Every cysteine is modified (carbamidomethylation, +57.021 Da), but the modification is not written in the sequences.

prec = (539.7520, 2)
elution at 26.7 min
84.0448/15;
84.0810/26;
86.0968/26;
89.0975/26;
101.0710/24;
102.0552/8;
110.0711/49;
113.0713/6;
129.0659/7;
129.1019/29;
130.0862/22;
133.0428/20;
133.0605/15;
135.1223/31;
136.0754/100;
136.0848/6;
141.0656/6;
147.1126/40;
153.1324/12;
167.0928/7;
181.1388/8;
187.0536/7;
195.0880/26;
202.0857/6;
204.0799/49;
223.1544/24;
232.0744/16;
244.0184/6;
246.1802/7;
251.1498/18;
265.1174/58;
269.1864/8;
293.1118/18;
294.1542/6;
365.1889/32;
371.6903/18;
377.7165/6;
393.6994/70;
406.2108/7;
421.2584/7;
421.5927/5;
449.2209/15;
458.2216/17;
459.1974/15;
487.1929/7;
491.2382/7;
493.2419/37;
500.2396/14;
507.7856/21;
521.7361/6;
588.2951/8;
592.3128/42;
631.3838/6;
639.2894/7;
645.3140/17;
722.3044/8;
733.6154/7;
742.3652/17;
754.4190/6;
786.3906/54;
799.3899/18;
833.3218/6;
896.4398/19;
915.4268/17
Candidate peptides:
#1 YEGHVSCVK	0.99
Modified residues: only the fixed ones | Calculated mass: 1077.4913 Da | Precursor mass error: -1.7 ppm | Protein match: Myotrophin (MTPN, P58546) | Protein positions: 77-85 | Protein's organism: Homo sapiens | Order not fixed by the main ion series: none
Peaks accounted for:
147.1126 y1
246.1802 y2
406.2108 y3
493.2419 y4
592.3128 y5
365.1889 y6 2+
786.3906 y7
393.6994 y7 2+
915.4268 y8
458.2216 y8 2+
293.1118 b2
487.1929 b4
833.3218 b7
129.1019 y1-H2O
130.0862 y1-NH3
265.1174 a2
459.1974 a4
167.0928 internal GH-CO
195.0880 internal GH
294.1542 internal GHV
84.0448 E-H2O immonium
84.0810 K-NH3 immonium
102.0552 E immonium
110.0711 H immonium
133.0428 C(cam) immonium
136.0754 Y immonium

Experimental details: Sample organism: Homo sapiens. Experimental condition: strain: HCA2-hTert; material: primary fibroblasts; genotype: ATG7 knockout; treatment: heavy SILAC labeling (13C6 Arg, 13C6 Lys); time: 6 days of labeling; medium: SILAC MEM with 15% dialyzed FBS; setting: confluent quiescent culture. How were the ions fragmented? By HCD.